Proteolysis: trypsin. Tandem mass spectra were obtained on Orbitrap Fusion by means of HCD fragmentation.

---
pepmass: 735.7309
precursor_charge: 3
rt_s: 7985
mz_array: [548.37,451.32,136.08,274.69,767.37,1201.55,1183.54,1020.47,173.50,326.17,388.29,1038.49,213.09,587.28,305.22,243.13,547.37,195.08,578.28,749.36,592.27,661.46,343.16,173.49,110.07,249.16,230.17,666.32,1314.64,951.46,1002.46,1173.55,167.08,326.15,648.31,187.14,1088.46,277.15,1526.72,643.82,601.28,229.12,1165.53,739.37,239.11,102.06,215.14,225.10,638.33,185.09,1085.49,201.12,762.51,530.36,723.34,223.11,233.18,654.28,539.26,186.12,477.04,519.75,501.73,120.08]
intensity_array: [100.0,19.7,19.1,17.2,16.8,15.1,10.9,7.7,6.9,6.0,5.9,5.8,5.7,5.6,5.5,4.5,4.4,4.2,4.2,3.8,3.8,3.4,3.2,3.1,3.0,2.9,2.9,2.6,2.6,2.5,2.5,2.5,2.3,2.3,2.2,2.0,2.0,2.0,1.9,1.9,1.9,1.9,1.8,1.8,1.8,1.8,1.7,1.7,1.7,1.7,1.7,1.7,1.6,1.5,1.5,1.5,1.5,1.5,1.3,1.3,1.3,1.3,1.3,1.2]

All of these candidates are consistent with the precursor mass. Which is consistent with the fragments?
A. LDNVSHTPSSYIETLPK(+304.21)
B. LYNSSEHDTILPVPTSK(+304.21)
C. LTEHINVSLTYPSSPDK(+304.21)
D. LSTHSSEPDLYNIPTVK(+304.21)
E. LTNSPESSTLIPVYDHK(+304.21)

Option A. Match counts for b and y ions: 15 for A, 2 for B, 2 for C, 2 for D and 2 for E.

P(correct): 99%
Peak assignments:
548.37	y2
451.32	y1
136.08	Imm-Y
274.69	y2++
767.37	b7
1201.55	b11
1183.54	b11-H2O
1020.47	b10-H2O
1038.49	b10
305.22	tag ion
243.13	internal IE
749.36	b7-H2O
592.27	b11-H2O++
661.46	y3
343.16	b3
110.07	Imm-H
249.16	internal YI-CO
666.32	b6
1314.64	b12
951.46	b9
1173.55	a11
167.08	internal PS-H2O
326.15	internal SHT
648.31	b6-H2O
187.14	internal TL-CO
277.15	internal YI
1526.72	b14-H2O
601.28	b11++
229.12	b2
739.37	a7
239.11	internal HT
102.06	Imm-E
215.14	internal TL
225.10	internal SH
638.33	a6
185.09	internal PS
201.12	a2
762.51	y4
530.36	y2-H2O
519.75	b10++